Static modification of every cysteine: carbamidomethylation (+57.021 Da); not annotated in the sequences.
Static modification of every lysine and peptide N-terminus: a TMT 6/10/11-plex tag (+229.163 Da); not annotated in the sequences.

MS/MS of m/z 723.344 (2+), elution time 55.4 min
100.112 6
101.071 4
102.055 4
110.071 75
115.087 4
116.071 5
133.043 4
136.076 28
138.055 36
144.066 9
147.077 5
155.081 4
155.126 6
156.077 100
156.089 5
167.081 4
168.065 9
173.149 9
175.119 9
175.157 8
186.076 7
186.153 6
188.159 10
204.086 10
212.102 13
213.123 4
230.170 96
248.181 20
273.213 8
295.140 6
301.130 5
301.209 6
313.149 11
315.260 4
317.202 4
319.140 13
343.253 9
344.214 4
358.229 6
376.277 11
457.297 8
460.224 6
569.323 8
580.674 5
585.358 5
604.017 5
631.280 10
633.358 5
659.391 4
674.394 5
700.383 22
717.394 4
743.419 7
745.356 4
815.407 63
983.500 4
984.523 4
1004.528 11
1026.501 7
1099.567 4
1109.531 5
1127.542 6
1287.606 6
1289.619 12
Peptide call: LNQDDPNTYH [99%]
Modified residues: only the fixed ones
Calculated mass: 1444.6786 Da
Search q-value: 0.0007
From protein: Deoxyribonuclease-1 (DNASE1, Q4AEE3)
Taxon: Equus caballus
Measured neutral mass: 1444.673 Da
Termini: one end was not made by the enzyme
Residues whose order the peaks leave open: P6-N7
Annotation: 101.071 (immonium Q), 110.071 (immonium H), 136.076 (immonium Y), 156.077 (y1), 212.102 (internal PN), 230.170 (tag ion), 295.140 (internal PNT-H2O), 301.130 (y2-H2O), 313.149 (internal PNT), 315.260 (a1), 319.140 (y2), 343.253 (b1), 457.297 (b2), 585.358 (b3), 631.280 (y5), 700.383 (b4), 815.407 (b5), 1026.501 (b7), 1109.531 (b8-H2O), 1127.542 (b8)

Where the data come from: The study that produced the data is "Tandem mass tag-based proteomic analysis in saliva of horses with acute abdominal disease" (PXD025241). The sample material stems from Equus caballus. The sample: material: saliva; mixed conditions: acute abdominal disease and healthy horses with pooled internal standard. Protease for the digest: trypsin. Analysis was carried out on Q Exactive Plus.